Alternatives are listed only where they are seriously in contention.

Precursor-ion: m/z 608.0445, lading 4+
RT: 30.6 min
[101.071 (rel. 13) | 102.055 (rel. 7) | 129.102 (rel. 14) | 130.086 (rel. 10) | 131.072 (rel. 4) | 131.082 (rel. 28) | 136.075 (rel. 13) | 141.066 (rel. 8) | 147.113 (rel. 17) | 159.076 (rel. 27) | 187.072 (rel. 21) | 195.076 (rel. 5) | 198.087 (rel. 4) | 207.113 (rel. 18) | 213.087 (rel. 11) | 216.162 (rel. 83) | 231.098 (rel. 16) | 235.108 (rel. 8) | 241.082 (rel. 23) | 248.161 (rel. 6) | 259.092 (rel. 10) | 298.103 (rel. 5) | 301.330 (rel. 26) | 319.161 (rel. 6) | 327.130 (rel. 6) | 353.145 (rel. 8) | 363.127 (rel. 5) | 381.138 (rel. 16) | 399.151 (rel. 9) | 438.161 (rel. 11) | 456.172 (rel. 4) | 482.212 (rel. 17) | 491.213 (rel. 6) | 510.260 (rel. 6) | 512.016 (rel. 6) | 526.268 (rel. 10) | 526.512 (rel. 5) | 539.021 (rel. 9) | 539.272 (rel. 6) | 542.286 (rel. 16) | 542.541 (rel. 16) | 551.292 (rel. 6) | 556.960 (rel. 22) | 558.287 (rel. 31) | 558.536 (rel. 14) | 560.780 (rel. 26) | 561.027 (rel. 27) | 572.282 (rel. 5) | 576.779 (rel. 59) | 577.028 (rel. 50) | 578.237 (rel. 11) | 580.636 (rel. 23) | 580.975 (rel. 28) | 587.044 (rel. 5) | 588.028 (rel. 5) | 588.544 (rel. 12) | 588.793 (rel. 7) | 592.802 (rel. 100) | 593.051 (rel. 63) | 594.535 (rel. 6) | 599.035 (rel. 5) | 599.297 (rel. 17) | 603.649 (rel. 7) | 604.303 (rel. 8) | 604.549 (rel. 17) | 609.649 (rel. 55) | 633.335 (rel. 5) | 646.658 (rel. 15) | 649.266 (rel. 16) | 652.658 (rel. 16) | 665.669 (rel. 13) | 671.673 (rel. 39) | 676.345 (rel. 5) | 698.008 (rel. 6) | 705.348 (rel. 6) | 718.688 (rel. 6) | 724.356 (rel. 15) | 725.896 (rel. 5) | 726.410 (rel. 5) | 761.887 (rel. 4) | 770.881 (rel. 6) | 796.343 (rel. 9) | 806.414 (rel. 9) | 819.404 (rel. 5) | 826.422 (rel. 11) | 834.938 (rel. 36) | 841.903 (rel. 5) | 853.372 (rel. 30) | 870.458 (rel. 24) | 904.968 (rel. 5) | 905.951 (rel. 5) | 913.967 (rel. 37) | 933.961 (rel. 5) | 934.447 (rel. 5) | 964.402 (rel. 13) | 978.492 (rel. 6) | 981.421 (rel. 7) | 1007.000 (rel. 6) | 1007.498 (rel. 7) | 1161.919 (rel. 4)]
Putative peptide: EEGTGESAGGSPARSLTRSSTYTK
Match probability: 0.90
Formula: C98H161N31O41
Calculated monoisotopic mass: 2428.1466 Da
Precursor mass error: +0.9 ppm
Matched intensity: 33%
Protein match: Syntaphilin (Snph, Q80U23)
Protein's organism: Mus musculus
Interpreted peaks: 609.65 y18³⁺, 671.67 y20³⁺, 913.97 y18²⁺, 834.94 y16²⁺, 580.98 y17³⁺ M+1, 870.46 y17²⁺, 241.08 b2-H2O, 580.64 y17³⁺, 556.96 y16³⁺, 599.30 y5, 147.11 y1, 231.10 a2, 652.66 y19³⁺, 724.36 y22³⁺, 129.10 y1-H2O, 136.08 immonium Y, 826.42 y16-NH3²⁺, 259.09 b2, 130.09 y1-NH3, 806.41 y15²⁺, 399.15 b4-H2O, 1007.50 y20²⁺ M+1, 102.06 a1, 705.35 y21³⁺, 978.49 y19²⁺, 248.16 y2, 1007.00 y20²⁺, 298.10 b3-H2O, 904.97 y18-H2O²⁺, 725.90 y13-NH3²⁺, 456.17 b5-H2O

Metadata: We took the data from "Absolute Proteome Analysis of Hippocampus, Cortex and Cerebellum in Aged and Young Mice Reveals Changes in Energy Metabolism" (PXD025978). The sample originates from Mus musculus. Experimental condition: strain: C57BL/10J; extract: SDS lysate, MED FASP LysC and trypsin digest. Enzyme: trypsin. Setup: Q Exactive HF, HCD.